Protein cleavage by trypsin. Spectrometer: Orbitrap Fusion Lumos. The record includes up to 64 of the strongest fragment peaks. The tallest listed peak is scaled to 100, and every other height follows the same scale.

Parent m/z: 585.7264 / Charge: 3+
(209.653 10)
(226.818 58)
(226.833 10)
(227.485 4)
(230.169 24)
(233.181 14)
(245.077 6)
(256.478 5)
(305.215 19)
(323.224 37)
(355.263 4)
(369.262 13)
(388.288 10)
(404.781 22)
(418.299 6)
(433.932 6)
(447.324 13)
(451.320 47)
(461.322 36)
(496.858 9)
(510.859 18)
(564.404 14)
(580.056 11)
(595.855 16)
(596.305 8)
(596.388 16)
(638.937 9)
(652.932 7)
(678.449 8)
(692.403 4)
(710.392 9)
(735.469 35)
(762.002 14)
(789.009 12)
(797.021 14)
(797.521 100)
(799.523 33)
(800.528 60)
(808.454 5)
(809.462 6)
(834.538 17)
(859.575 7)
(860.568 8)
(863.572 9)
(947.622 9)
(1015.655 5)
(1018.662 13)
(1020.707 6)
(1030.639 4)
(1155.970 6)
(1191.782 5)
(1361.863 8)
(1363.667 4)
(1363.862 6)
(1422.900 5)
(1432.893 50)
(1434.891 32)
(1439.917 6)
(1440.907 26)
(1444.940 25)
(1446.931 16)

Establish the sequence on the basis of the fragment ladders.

The precursor, m/z 585.7264 with charge state 3+, has neutral mass 1754.157 Da.

y series, read from the C-terminus, starting from water plus a proton (19.018):
y1 451.320: +432.302 = K(+304.21)
y2 564.404: +113.084 = L/I
y3 678.449: +114.045 = N
y4 735.469: +57.020 = G
y5 834.538: +99.069 = V
y6 947.622: +113.084 = L/I
y7 1018.662: +71.040 = A
From the final y ion to the full peptide (MH+): 736.50 = K(+304.21) with the terminal +304.21

The b ladder begins at 1.007 (a proton) and is read from the N-terminus:
b 1020.707: +1019.700 = a gap (residues unknown)
b 1191.782: +171.075 = a gap that fits G + N (order open)
Difference between MH+ less water and the last b ion: 545.37 = a gap that fits K(+304.21) + L/I (order open)

The spectrum is assigned to (+304.21)-K(+304.21)ALVGNLK(+304.21), calculated mass 1754.160 Da. The steps do not tell L from I, so the letters chosen there are not shown by the ladders.

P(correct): 99%
Fragment assignments: 451.320 = y1, 564.404 = y2, 678.449 = y3, 735.469 = y4, 834.538 = y5, 947.622 = y6, 1018.662 = y7, 369.262 = b1++, 404.781 = b2++, 461.322 = b3++, 1020.707 = b4, 510.859 = b4++, 1191.782 = b6, 596.388 = b6++, 652.932 = b7++, 580.056 = parent-NH3+++, 305.215 = tag ion